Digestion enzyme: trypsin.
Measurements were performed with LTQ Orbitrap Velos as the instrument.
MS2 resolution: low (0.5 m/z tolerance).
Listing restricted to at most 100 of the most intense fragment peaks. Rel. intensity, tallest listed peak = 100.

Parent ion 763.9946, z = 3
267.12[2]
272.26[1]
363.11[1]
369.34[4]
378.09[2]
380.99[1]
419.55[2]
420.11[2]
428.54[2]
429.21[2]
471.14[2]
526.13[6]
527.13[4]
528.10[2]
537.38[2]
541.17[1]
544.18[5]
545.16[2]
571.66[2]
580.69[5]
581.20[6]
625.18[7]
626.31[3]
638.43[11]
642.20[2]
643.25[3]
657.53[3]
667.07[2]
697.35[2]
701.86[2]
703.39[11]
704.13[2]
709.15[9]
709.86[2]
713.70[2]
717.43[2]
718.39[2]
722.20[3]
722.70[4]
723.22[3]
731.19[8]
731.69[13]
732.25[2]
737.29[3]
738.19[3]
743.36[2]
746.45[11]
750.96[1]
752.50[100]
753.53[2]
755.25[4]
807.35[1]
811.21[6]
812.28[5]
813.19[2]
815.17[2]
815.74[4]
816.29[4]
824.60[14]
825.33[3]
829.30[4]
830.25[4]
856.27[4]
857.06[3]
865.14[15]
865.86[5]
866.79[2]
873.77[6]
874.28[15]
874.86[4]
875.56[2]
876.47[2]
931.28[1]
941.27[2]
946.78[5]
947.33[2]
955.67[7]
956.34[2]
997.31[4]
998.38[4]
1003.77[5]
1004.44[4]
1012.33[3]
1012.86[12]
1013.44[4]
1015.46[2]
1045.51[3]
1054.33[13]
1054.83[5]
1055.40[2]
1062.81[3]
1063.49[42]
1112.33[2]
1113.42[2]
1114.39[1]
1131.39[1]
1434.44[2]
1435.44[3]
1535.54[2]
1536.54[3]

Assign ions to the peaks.
- 544.18: y4+
- 643.25: y5+ +V
- 829.30: y6+ +W
- 1535.54: y13+
- 642.20: b6+
- 755.25: b7+ +L
- 856.27: b8+ +T
- 638.43: b12++
- 731.69: b14++ +GE
- 824.60: b15++ +W
- 874.28: b16++ +V
- 1012.86: b18++ +YN
- 526.13: y4-H2O+
- 998.38: y8-NH3+
- 1113.42: y9-NH3+
- 737.29: b7-H2O+
- 865.14: b16-H2O++
- 1054.33: b19-H2O++ or b19-NH3++
- 545.16: y4+ iso1
- 1114.39: y9-NH3+ iso1

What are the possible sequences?
#1 SHSTQTLTCNSDGEWVYNTF (confidence 99%)

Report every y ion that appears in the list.
y4, y5, y6 and y13.